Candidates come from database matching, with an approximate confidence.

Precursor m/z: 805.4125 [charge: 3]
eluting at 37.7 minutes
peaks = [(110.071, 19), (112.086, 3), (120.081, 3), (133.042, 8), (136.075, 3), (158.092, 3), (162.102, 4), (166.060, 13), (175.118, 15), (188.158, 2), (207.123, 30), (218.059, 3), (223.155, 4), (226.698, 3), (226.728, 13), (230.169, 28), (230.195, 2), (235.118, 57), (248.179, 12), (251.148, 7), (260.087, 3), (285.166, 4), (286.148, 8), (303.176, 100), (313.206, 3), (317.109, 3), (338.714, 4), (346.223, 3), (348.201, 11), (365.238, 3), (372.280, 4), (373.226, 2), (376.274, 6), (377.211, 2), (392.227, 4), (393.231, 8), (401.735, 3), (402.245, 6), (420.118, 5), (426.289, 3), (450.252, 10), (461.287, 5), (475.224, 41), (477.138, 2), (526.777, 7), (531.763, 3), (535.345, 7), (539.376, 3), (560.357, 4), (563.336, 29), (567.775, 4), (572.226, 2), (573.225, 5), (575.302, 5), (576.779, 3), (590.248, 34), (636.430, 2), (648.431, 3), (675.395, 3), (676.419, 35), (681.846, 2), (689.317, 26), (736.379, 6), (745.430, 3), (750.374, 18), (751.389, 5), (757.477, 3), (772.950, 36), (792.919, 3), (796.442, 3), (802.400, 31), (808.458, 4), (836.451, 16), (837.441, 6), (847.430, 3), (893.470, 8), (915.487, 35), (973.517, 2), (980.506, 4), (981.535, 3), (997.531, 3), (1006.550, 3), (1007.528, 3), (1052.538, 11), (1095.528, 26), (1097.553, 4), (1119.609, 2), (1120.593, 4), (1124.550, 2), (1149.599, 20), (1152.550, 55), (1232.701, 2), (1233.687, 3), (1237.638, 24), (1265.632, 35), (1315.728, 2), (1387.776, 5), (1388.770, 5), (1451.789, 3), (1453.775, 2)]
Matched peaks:
mz,ion
175.118,y1+ +R
303.176,y2+ +Q
475.224,y4+ +GD
590.248,y5+ +N[Deamidated]
689.317,y6+ +V
802.400,y7+ +I
915.487,y8+ +L
1052.538,y9+ +H
526.777,y9++
1149.599,y10+ +P
575.302,y10++
393.231,b1+ +[TMT6plex]-Y
450.252,b2+ +G
563.336,b3+ +L
676.419,b4+ +L
836.451,b5+ +C[Carbamidomethyl]
893.470,b6+ +G
980.506,b7+ +S
1095.528,b8+ +D
1152.550,b9+ +G
1265.632,b10+ +L
750.374,b12++ +PH
158.092,y1-NH3+
285.166,y2-H2O+
286.148,y2-NH3+
573.225,y5-NH3+
365.238,a1+
535.345,a3+
648.431,a4+
808.458,a5+
1124.550,a9+
1237.638,a10+
207.123,int PH-CO
218.059,int C[Carbamidomethyl]G
223.155,int HL-CO
235.118,int PH
251.148,int HL
260.087,int GSD
317.109,int GSDG
348.201,int LPH
420.118,int C[Carbamidomethyl]GSD
461.287,int LPHL
560.357,int PHLIV
110.071,imm(H)
112.086,imm(R-NH3)
133.042,imm(C(cam))
136.075,imm(Y)
230.169,whole tag
837.441,b5+ isotope
Rank 1: [TMT6plex]-YGLLC[Carbamidomethyl]GSDGLPHLIVN[Deamidated]GDQR
Estimated confidence: 0.99
Other candidates: nothing close
Modified residues: a TMT 6/10/11-plex tag on the N-terminus, carbamidomethylation on C5 and deamidation on N16; Error: -4.4 ppm; Cleavages seen: 18 of 19; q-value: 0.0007; Neutral mass: 2413.216 Da

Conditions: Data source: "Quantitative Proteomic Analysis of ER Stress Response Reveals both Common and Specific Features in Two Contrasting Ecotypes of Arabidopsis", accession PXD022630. In terms of species, the sample is from Arabidopsis thaliana. Sample details: material: whole seedlings. Proteolytic enzyme: trypsin. MS instrument: Q Exactive | fragmentation: HCD.